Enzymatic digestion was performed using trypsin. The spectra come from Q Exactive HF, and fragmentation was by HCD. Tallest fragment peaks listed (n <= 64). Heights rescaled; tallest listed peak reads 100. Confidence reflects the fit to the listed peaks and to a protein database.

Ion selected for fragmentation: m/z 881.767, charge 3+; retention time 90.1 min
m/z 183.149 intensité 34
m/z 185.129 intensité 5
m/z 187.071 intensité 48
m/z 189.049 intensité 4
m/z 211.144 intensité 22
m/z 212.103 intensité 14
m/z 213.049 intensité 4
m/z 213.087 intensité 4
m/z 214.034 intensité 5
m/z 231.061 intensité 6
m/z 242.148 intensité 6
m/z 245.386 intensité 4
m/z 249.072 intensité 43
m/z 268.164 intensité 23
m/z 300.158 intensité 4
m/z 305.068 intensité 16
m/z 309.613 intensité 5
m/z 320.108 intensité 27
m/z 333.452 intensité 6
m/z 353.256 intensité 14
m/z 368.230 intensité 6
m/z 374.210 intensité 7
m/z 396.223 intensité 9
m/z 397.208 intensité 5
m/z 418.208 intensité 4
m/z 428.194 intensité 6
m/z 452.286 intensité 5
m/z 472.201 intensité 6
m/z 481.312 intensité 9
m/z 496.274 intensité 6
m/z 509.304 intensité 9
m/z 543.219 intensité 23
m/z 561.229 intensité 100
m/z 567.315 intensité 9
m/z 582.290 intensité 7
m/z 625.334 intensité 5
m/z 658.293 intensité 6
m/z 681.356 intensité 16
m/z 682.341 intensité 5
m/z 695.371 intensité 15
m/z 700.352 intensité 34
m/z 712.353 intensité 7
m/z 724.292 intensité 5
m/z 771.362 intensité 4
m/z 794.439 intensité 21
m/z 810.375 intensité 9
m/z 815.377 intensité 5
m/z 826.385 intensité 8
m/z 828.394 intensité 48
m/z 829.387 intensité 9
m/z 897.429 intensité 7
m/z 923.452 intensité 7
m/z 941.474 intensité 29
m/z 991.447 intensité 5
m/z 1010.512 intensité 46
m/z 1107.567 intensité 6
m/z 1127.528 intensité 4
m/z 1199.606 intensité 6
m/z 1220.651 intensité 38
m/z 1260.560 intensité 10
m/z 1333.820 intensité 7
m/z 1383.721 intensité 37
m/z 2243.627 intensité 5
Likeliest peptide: VAGGPLGEITDPLYPGGSFDPLGLADD
Probability: 90%
Lower-ranked matches: none found
Mods: none; Elemental formula: C119H179N27O41; Calculated mass: 2642.2752 Da; Share of listed intensity explained: 52%; Bond coverage: 10 of 26; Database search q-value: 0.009; Neutral mass: 2642.279 Da; Cleavage: one end was not made by the enzyme; Residues whose order the peaks leave open: V1-E8, T10-D11, P15-F19, P21-L24
Interpreted peaks: y2 +DD 249.072, y3 +A 320.108, y7 700.352, y8 +D 815.377, y13 1260.560, b8 681.356, b9 +I 794.439, b11 +TD 1010.512, b12 +P 1107.567, b13 +L 1220.651, b14 +Y 1383.721, y2-H2O 231.061, y5-H2O 472.201, y7-H2O 682.341, int. GGP 212.103, int. GLA 242.148, int. GPL 268.164, int. LGE 300.158, int. PLY 374.210, int. PLGE 397.208, int. PLGLA 452.286, int. PGGSFD 561.229, int. PLGLAD 567.315